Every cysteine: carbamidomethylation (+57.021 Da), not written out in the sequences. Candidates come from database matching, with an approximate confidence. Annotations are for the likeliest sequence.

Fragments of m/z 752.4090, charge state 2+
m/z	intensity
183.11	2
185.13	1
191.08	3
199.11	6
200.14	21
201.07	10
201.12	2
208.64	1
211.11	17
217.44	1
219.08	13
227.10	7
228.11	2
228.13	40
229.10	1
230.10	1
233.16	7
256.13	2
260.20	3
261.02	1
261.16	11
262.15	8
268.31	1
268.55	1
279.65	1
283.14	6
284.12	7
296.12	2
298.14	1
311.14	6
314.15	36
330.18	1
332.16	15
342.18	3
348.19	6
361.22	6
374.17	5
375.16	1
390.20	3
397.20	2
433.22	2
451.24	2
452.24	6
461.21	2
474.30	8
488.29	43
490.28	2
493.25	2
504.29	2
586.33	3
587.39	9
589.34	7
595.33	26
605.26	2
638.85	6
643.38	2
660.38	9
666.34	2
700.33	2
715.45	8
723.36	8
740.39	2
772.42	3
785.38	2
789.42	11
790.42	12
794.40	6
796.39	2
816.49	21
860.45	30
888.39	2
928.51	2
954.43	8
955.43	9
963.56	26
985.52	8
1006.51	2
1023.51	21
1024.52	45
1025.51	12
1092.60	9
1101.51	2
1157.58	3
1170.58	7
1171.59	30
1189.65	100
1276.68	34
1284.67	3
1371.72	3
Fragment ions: y2 +SR = 262.15, y3 +V = 361.22, y4 +L = 474.30, y5 +L = 587.39, y6 +Q = 715.45, y7 +T = 816.49, y8 +F = 963.56, y9 +Q[Deamidated] = 1092.60, y10 +P = 1189.65, y10^2+ = 595.33, y11 +S = 1276.68, y11^2+ = 638.85, b2 +NL = 228.13, y10-H2O^2+ = 586.33, b2-NH3 = 211.11, b3-NH3 = 298.14, a2 = 200.14, int. LS-H2O = 183.11, int. PQ[Deamidated]-CO = 199.11, int. LS = 201.12, int. PQ[Deamidated] = 227.10, int. PQ[Deamidated]F = 374.17
Peptide: NLSPQ[Deamidated]FTQLLVSR, probability 0.99
Modified residues: deamidation on Q5 | Formula: C67H110N18O21 | Calculated mass: 1502.8093 Da | Error: -3.9 ppm | Explained intensity: 44% | Backbone bonds with an ion: 10 of 12 | From protein: Peflin (PEF1, Q9UBV8) | Residues: 216-228 | Neutral mass: 1502.803 Da

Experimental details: The material is from Homo sapiens. Sample conditions: run type: fraction series; material: cell lysate tryptic digest; method: 2D SCX-RP UHPLC-MS/MS, long gradients; fraction: SCX 20 mM salt step. Method used for fragmentation: HCD.